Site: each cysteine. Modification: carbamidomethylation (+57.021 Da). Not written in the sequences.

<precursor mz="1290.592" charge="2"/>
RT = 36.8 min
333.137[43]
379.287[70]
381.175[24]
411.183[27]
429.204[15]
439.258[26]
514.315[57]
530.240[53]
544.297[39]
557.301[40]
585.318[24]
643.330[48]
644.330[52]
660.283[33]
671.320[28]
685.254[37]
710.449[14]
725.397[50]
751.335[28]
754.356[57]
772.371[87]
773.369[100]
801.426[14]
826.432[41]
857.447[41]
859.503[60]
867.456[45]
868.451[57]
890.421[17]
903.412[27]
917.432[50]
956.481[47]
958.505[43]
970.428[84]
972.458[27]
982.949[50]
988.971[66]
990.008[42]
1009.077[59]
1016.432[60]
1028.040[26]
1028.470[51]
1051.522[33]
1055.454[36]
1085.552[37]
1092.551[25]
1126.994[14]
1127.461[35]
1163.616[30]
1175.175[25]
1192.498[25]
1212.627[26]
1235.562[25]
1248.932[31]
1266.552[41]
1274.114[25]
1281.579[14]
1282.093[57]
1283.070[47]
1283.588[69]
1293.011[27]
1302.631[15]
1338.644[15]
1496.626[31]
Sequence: ITLEADEIAQTESYDEESLHMR
Match confidence: 90%
Modifications: none
Formula: C108H170N28O43S
Theoretical neutral mass: 2579.1697 Da
Intensity explained: 21%
Backbone bonds with an ion: 7 of 21
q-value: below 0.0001
Explained peaks: 1016.43 -> y8; 1266.55 -> y10; 1496.63 -> y12; 1126.99 -> y19^2+; 643.33 -> b6; 772.37 -> b7; 956.48 -> b9; 439.26 -> b4-H2O; 754.36 -> b7-H2O; 867.46 -> b8-H2O; 1281.58 -> precursor-H2O^2+; 1282.09 -> precursor-NH3^2+

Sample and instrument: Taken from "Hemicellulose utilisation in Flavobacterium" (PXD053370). organism=Flavobacterium sp. F52. Proteolysis was carried out with trypsin. Tandem mass spectra were obtained on Orbitrap Fusion.